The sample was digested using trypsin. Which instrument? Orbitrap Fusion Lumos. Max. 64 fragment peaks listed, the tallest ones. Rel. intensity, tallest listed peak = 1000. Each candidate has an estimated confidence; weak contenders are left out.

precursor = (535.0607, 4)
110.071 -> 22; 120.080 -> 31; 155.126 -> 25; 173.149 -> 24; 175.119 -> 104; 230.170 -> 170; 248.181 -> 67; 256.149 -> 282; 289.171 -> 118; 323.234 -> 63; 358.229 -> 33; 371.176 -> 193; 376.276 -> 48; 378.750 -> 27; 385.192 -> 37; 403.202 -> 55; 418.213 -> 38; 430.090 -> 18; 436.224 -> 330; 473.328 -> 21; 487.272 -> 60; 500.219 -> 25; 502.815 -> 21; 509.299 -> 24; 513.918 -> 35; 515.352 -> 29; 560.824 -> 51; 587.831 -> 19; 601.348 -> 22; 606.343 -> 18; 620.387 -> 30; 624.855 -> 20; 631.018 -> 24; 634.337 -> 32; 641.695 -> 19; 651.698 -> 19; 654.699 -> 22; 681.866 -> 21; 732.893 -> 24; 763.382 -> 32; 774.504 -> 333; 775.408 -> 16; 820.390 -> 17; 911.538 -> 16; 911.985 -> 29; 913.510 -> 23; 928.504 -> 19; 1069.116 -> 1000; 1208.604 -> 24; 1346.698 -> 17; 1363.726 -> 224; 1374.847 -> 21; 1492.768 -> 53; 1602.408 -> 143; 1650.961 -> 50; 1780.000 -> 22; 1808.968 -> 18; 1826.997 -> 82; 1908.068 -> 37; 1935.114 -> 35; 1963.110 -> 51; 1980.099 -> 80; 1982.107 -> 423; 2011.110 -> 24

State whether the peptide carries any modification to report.
Yes, it has a TMT 6/10/11-plex tag on the N-terminus, a TMT 6/10/11-plex tag on K5 and a TMT 6/10/11-plex tag on K10.

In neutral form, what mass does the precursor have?
2136.214 Da, obtained as 4 × (m/z − 1.00728).

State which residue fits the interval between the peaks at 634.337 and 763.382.
A gap of 129.045 fits glutamate (E), residue mass 129.043.

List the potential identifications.
[TMT6plex]-QEFEK[TMT6plex]QDELK[TMT6plex]R
ID confidence: secure, 99%
Not ruled out: none found

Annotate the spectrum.
1069.116 -> p^2 | 774.504 -> y4 | 1363.726 -> b7 | 230.170 -> cleaved tag | 175.119 -> y1 | 323.234 -> y3^2 | 487.272 -> b2 | 1492.768 -> b8 | 560.824 -> b5^2 | 1963.110 -> b10 | 1650.961 -> y9 | 1935.114 -> a10 | 358.229 -> b1 | 634.337 -> b3 | 763.382 -> b4 | 120.080 -> F immonium | 515.352 -> y2-17 | 378.750 -> y4-18^2 | 509.299 -> y6^2 | 601.348 -> int K[TMT6plex]QD | 1780.000 -> y10 | 1374.847 -> y7 | 624.855 -> b6^2 | 606.343 -> a3 | 1346.698 -> b7-17

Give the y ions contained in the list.
y1, y3, y4, y6, y7, y9 and y10.

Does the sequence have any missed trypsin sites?
No cut occurred after K5 and K10, so the count is 2.

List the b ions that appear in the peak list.
b1, b2, b3, b4, b5, b6, b7, b8 and b10.